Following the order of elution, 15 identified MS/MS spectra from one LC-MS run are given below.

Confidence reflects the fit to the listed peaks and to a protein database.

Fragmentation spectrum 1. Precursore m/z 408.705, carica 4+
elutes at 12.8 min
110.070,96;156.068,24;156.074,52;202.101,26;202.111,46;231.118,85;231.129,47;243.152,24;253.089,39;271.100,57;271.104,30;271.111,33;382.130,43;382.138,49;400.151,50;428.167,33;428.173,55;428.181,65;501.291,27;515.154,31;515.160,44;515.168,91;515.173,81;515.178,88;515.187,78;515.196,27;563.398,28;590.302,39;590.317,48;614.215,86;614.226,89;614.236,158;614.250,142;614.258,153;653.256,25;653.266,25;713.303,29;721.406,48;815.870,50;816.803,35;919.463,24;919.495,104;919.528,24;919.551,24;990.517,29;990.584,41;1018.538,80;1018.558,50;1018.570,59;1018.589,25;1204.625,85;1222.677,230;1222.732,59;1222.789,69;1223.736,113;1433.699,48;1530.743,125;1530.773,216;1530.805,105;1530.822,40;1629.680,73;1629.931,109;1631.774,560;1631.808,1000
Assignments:
156.074 y1+
271.104 y2+
400.151 y3+
515.173 y4+
614.236 y5+
713.303 y6+
1204.625 y10+
1433.699 y12+
1530.743 y13+
428.181 b4+
919.495 b8+
1018.570 b9+
253.089 y2-H2O+
382.138 y3-H2O+
1631.808 precursor+
110.070 immonium H
Possible peptides:
1. TPNDLKHLVVDEDH (0.99)
Modified residues: none | Chemical formula: C70H110N20O25 | Theoretical neutral mass: 1630.7951 Da | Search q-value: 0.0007 | Precursor neutral mass: 1630.791 Da

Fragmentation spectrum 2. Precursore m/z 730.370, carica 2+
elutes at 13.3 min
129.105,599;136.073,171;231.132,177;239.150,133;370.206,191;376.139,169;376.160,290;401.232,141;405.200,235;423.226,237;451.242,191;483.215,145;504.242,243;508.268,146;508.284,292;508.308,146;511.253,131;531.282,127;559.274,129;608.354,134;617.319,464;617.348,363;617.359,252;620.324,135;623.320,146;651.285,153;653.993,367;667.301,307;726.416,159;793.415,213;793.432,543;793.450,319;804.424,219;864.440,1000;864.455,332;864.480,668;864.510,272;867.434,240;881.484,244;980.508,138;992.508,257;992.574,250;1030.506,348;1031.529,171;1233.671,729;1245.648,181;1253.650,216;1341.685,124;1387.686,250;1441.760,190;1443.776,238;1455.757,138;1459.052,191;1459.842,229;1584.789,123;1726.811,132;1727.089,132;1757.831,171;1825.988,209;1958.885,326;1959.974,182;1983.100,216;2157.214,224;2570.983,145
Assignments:
508.284 y4+
623.320 y5+
793.415 y7+
864.455 y8+
992.574 y9+
1233.671 y12+
617.319 y12++
667.301 b7+
531.282 y10-H2O++
136.073 immonium Y
Possible peptides:
1. [-17.0265]-QDPGSKAVADRYAV (0.90)
Modified residues: cyclisation to pyroglutamate on the N-terminus | Chemical formula: C63H98N18O22 | Theoretical neutral mass: 1458.7103 Da | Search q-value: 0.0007 | Precursor neutral mass: 1458.725 Da

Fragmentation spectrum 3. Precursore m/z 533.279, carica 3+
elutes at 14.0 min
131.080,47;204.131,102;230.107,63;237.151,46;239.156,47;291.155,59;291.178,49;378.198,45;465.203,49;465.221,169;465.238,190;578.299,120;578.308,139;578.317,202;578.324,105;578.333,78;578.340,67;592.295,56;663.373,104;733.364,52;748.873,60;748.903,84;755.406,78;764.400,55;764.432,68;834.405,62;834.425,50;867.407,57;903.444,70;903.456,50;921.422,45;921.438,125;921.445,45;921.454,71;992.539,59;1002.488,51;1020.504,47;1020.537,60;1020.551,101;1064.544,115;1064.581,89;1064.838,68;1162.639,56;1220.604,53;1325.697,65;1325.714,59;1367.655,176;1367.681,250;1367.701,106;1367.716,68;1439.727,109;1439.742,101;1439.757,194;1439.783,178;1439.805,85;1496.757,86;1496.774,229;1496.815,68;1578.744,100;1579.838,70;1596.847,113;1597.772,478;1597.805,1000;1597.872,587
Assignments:
204.131 y2+
291.155 y3+
378.198 y4+
465.238 y5+
578.317 y6+
764.400 y8+
1162.639 y11+
1325.714 y12+
663.373 y12++
1439.742 y13+
1496.774 y14+
748.903 y14++
592.295 b5+
834.405 b7+
921.445 b8+
1020.504 b9+
1220.604 b11+
903.444 b8-H2O+
1002.488 b9-H2O+
131.080 a2+
1597.805 precursor+
Possible peptides:
1. TGNYRIESVLSSSGK (0.99)
Modified residues: none | Chemical formula: C67H112N20O25 | Theoretical neutral mass: 1596.8107 Da | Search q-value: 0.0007 | Precursor neutral mass: 1596.815 Da

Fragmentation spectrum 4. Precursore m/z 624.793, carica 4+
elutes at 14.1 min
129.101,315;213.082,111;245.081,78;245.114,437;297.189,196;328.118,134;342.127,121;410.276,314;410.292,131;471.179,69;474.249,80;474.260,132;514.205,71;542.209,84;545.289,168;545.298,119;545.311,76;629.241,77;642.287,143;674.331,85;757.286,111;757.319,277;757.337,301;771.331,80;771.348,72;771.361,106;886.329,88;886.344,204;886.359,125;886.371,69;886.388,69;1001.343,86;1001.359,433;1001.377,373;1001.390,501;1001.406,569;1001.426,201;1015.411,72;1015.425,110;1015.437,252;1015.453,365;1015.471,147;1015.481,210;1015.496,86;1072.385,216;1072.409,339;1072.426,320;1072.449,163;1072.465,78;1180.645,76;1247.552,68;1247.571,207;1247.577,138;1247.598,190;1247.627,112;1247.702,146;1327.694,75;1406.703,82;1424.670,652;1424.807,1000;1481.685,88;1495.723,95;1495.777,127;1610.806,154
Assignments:
245.114 y2+
474.260 y4+
545.289 y5+
674.331 y6+
1015.453 y9+
1327.694 y12+
1495.777 y14+
1610.806 y15+
642.287 b5+
757.319 b6+
886.359 b7+
1001.390 b8+
1072.426 b9+
1481.685 b13+
1406.703 y13-H2O+
297.189 int PAK
328.118 int PDD
342.127 int PDE
410.276 int PAKI
471.179 int PDEE
542.209 int PDEEA
Possible peptides:
1. KPDDWDEDAPAKIPDEEATKPE (0.99)
Modified residues: none | Chemical formula: C108H162N26O42 | Theoretical neutral mass: 2495.1340 Da | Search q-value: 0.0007 | Precursor neutral mass: 2495.143 Da

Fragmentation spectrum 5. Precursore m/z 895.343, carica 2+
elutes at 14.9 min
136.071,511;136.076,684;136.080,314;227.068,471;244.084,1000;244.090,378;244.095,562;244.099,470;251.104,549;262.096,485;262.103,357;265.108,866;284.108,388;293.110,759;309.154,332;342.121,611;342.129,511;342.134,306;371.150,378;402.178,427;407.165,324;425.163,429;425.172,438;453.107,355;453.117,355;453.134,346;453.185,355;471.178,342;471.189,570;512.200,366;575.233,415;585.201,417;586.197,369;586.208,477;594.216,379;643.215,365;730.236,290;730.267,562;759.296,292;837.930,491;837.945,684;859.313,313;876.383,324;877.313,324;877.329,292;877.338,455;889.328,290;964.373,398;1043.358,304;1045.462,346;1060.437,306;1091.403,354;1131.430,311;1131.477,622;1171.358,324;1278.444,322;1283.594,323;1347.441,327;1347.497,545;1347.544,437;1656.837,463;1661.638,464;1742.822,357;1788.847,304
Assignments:
262.103 y2+
425.163 y3+
512.200 y4+
1060.437 y9+
643.215 b6+
730.267 b7+
877.329 b8+
964.373 b9+
1278.444 b12+
244.095 y2-H2O+
407.165 y3-H2O+
1043.358 y9-NH3+
859.313 b8-H2O+
1131.430 b11-H2O+
1347.497 b13-H2O+
342.129 int PED
471.178 int PEDE
586.197 int PEDED
136.076 immonium Y
Possible peptides:
1. GPEDEDSFSNAESYEN (0.90)
Modified residues: none | Chemical formula: C73H100N18O35 | Theoretical neutral mass: 1788.6598 Da | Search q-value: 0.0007 | Precursor neutral mass: 1788.671 Da

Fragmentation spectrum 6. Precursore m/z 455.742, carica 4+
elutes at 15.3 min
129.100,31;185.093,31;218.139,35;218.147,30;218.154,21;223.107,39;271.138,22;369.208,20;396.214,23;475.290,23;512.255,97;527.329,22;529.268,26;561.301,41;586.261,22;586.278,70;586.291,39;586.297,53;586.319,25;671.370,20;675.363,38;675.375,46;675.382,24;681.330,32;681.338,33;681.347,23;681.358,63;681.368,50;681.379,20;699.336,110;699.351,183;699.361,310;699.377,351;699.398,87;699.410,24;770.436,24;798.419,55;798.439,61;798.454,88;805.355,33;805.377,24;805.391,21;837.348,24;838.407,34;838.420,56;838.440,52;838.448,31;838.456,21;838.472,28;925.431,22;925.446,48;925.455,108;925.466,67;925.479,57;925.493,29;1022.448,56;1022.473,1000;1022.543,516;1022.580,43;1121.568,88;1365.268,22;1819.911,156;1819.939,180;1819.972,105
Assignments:
218.147 y2+
475.290 y4+
675.363 y6+
838.440 y7+
925.466 y8+
1022.543 y9+
1121.568 y10+
561.301 y10++
529.268 b5+
586.278 b6+
699.361 b7+
798.439 b8+
129.100 y1-H2O+
586.319 y5-H2O+
396.214 b4-H2O+
512.255 b5-NH3+
681.358 b7-H2O+
671.370 a7+
770.436 a8+
1819.939 precursor+
Possible peptides:
1. DGKLDGLVPSYAEKEAK (0.99)
Modified residues: none | Chemical formula: C80H130N20O28 | Theoretical neutral mass: 1818.9363 Da | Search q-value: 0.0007 | Precursor neutral mass: 1818.939 Da

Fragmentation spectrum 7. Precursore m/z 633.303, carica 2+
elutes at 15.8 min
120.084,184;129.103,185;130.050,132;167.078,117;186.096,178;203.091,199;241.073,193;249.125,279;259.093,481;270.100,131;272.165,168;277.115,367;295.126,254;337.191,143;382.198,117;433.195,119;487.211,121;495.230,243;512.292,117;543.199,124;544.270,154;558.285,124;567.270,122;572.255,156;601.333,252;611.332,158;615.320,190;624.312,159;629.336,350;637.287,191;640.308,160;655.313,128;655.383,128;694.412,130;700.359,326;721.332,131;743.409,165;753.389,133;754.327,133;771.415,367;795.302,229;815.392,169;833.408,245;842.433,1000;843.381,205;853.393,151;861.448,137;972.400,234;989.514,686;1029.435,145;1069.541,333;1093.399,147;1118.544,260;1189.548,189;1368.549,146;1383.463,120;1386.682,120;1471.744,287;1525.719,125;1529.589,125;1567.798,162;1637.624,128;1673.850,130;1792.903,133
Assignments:
277.115 y2+
495.230 y4+
637.287 y6+
629.336 b6+
700.359 b7+
771.415 b8+
842.433 b9+
989.514 b10+
1118.544 b11+
130.050 y1-H2O+
259.093 y2-H2O+
611.332 b6-H2O+
753.389 b8-H2O+
601.333 a6+
743.409 a8+
624.312 precursor-H2O++
120.084 immonium F
Possible peptides:
1. KDATNVAAAFEE (0.99)
Modified residues: none | Chemical formula: C54H84N14O21 | Theoretical neutral mass: 1264.5935 Da | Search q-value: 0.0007 | Precursor neutral mass: 1264.591 Da

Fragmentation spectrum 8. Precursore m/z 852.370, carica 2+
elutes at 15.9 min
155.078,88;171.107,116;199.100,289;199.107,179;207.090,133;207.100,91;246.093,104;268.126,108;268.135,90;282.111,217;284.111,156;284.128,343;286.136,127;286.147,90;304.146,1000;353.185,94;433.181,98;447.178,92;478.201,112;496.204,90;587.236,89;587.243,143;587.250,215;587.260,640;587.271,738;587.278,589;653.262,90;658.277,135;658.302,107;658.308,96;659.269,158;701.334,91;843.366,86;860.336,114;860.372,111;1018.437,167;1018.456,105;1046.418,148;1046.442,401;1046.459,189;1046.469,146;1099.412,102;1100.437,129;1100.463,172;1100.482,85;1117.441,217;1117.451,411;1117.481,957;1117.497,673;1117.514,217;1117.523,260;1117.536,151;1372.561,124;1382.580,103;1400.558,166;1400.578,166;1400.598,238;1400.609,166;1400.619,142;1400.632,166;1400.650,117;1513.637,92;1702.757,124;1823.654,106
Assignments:
207.100 y2+
304.146 y3+
433.181 y4+
587.271 y6+
658.302 y7+
282.111 b3+
496.204 b5+
659.269 b6+
860.336 b8+
1046.442 b9+
1117.481 b10+
1400.578 b13+
286.136 y3-H2O+
478.201 b5-H2O+
1099.412 b10-H2O+
1100.437 b10-NH3+
1382.580 b13-H2O+
1018.437 a9+
1372.561 a13+
843.366 precursor-H2O++
Possible peptides:
1. GSHVDYSNWAPGEPTS (0.99)
Modified residues: none | Chemical formula: C74H102N20O27 | Theoretical neutral mass: 1702.7223 Da | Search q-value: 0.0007 | Precursor neutral mass: 1702.725 Da

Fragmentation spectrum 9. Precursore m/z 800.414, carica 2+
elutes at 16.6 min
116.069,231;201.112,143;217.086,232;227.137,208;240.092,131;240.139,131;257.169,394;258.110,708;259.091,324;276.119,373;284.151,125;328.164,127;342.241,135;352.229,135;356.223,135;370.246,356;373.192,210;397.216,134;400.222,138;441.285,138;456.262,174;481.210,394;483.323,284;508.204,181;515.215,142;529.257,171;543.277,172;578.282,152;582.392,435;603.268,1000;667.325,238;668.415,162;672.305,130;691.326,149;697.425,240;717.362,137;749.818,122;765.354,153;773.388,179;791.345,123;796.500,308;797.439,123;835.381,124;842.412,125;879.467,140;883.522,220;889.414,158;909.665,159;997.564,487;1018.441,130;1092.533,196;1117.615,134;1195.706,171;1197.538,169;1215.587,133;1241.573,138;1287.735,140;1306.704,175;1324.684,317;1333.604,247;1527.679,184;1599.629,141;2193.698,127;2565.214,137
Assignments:
276.119 y2+
603.268 y5+
1018.441 y9+
257.169 b3+
370.246 b4+
483.323 b5+
582.392 b6+
697.425 b7+
796.500 b8+
883.522 b9+
997.564 b10+
1195.706 b12+
1324.684 b13+
258.110 y2-H2O+
259.091 y2-NH3+
240.139 b3-NH3+
352.229 b4-H2O+
1306.704 b13-H2O+
Possible peptides:
1. AGKILVDVSNPTEQE (0.99)
Modified residues: none | Chemical formula: C68H114N18O26 | Theoretical neutral mass: 1598.8152 Da | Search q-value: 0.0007 | Precursor neutral mass: 1598.813 Da

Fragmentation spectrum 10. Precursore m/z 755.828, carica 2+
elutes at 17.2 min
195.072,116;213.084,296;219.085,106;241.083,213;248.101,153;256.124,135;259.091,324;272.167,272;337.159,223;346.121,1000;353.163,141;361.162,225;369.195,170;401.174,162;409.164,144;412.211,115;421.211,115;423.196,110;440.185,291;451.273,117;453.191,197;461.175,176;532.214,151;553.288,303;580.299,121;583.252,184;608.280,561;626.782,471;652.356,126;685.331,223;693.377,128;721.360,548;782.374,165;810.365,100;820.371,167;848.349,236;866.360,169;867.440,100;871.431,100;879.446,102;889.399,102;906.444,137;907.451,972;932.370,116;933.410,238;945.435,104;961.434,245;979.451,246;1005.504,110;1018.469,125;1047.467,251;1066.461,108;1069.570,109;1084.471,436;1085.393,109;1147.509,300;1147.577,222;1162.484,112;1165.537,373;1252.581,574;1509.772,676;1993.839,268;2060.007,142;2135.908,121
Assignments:
346.121 y3+
532.214 y4+
782.374 y6+
1084.471 y10+
1252.581 y12+
626.782 y12++
259.091 b2+
866.360 b9+
979.451 b10+
1165.537 b11+
583.252 b11++
1066.461 y10-H2O+
241.083 b2-H2O+
409.164 b4-H2O+
848.349 b9-H2O+
961.434 b10-H2O+
1147.509 b11-H2O+
353.163 int SGAH
Possible peptides:
1. EEPASSGAHIWPDD (0.90)
Modified residues: none | Chemical formula: C65H91N17O25 | Theoretical neutral mass: 1509.6372 Da | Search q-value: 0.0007 | Precursor neutral mass: 1509.641 Da

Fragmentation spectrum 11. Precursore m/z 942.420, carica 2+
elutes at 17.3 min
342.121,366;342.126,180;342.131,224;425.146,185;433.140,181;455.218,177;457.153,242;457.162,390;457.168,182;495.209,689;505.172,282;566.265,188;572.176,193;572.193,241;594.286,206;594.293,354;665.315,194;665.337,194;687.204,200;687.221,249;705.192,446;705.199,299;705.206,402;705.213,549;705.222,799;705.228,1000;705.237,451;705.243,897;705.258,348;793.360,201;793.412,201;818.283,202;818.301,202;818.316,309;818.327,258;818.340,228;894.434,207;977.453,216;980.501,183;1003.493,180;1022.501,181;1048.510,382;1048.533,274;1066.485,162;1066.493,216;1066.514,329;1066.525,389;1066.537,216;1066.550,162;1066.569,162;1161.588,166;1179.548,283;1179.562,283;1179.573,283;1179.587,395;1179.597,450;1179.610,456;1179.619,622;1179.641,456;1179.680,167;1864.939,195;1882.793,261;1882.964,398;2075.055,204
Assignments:
705.222 y6+
818.301 y7+
495.209 b4+
594.286 b5+
665.315 b6+
793.360 b7+
894.434 b8+
1066.514 b10+
1179.597 b11+
687.204 y6-H2O+
977.453 b9-H2O+
1048.510 b10-H2O+
1161.588 b11-H2O+
342.126 int PDE
455.218 int LPDE
457.153 int PDED
572.176 int PDEDD
Possible peptides:
1. HDLEVAQTTALPDEDDD (0.90)
Modified residues: none | Chemical formula: C77H118N20O35 | Theoretical neutral mass: 1882.8068 Da | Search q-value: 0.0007 | Precursor neutral mass: 1882.825 Da

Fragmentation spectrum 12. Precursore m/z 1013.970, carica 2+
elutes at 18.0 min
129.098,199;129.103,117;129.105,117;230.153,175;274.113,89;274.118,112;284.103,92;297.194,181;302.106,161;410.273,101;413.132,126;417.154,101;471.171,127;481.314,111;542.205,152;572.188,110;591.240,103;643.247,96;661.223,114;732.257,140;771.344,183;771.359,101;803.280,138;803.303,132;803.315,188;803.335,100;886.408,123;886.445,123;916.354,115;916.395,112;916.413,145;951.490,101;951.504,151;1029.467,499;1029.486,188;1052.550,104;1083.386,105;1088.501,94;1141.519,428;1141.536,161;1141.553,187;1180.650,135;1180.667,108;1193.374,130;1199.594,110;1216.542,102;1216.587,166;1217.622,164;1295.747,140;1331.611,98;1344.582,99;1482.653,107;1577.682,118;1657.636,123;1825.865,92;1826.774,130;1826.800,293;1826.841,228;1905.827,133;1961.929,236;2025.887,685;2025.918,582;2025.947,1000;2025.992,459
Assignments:
886.408 y8+
1295.747 y12+
302.106 b2+
417.154 b3+
661.223 b5+
732.257 b6+
1141.519 b10+
1482.653 b13+
771.359 y7-H2O+
1180.650 y11-H2O+
284.103 b2-H2O+
274.118 a2+
Possible peptides:
1. DWDEDAPAKIPDEEATKP (0.90)
Modified residues: none | Chemical formula: C88H131N21O34 | Theoretical neutral mass: 2025.9167 Da | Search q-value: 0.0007 | Precursor neutral mass: 2025.925 Da

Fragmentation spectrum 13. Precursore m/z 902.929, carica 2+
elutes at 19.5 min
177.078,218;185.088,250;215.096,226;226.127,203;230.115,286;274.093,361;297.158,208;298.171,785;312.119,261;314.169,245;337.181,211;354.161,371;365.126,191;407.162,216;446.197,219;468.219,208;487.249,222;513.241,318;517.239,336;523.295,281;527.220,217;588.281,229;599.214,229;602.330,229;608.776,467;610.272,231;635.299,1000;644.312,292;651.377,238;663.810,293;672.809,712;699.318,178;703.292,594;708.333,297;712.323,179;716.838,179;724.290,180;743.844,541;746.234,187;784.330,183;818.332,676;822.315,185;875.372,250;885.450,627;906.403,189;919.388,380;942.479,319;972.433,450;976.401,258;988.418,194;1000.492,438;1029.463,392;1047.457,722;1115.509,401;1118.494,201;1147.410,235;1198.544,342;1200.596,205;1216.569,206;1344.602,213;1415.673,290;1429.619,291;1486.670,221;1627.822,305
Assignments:
185.088 b2+
298.171 b3+
523.295 b6+
885.450 b10+
1000.492 b11+
1115.509 b12+
1216.569 b13+
1344.602 b15+
1415.673 b16+
1486.670 b17+
230.115 y3-H2O+
1198.544 b13-H2O+
517.239 int PGAGAY
Possible peptides:
1. SPIPGAGAYADDTAGAAAATG (0.90)
2. PSIPGAGAYADDTAGAAAATG (0.05)
Modified residues: none | Chemical formula: C76H117N21O30 | Theoretical neutral mass: 1803.8275 Da | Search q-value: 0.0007 | Precursor neutral mass: 1803.843 Da

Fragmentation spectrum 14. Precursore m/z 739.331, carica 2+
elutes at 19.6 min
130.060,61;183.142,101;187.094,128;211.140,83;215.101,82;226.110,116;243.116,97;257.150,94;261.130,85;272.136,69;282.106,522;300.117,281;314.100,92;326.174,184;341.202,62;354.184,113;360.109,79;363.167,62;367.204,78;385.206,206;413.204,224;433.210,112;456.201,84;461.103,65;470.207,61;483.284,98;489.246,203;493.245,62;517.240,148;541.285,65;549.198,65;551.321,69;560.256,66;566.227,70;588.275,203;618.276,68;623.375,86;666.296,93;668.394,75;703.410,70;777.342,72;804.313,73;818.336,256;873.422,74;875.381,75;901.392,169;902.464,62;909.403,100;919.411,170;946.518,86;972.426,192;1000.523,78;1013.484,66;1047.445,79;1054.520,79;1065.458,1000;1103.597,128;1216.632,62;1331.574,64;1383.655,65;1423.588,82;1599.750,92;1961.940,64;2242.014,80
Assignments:
549.198 y6+
1065.458 y12+
300.117 b3+
413.204 b4+
1331.574 b14+
1047.445 y12-H2O+
282.106 b3-H2O+
385.206 a4+
363.167 int AGAY
517.240 int PGAGAY
Possible peptides:
1. DSPIPGAGAYADDTAG (0.90)
Modified residues: none | Chemical formula: C62H92N16O26 | Theoretical neutral mass: 1476.6369 Da | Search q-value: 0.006 | Precursor neutral mass: 1476.647 Da

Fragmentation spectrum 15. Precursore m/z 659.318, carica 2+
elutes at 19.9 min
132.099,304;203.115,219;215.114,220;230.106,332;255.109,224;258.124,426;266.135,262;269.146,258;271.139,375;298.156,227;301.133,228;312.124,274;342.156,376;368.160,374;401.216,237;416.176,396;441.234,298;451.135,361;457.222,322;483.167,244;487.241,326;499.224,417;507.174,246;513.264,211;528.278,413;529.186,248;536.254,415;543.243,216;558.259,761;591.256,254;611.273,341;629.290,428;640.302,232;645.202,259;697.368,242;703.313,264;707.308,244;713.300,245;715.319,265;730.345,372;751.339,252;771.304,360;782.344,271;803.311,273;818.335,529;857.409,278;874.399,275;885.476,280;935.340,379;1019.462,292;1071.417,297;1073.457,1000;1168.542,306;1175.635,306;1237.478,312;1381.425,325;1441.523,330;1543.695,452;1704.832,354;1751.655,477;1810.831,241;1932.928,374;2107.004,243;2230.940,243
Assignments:
132.099 y1+
416.176 b5+
558.259 b7+
629.290 b8+
730.345 b9+
1073.457 b13+
513.264 y5-H2O+
611.273 b8-H2O+
1168.542 b14-H2O+
Possible peptides:
1. DTAGAAAATGNGDIL (0.90)
Modified residues: none | Chemical formula: C53H88N16O23 | Theoretical neutral mass: 1316.6208 Da | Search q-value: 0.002 | Precursor neutral mass: 1316.621 Da

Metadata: Sample source (organism): Homo sapiens. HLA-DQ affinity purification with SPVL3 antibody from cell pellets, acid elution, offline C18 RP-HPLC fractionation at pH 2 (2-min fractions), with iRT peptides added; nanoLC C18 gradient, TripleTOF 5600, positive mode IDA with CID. Conditions of this sample: run type: fraction series; strain: IHW09031; material: HLA-homozygous B lymphoblastoid cells; medium: RPMI with 15% fetal bovine serum and sodium pyruvate; extract: HLA-DQ-bound peptides (SPVL3 antibody affinity eluate); fraction: RP-HPLC fraction 19. Protease digestion: not performed. Measured on TripleTOF 5600.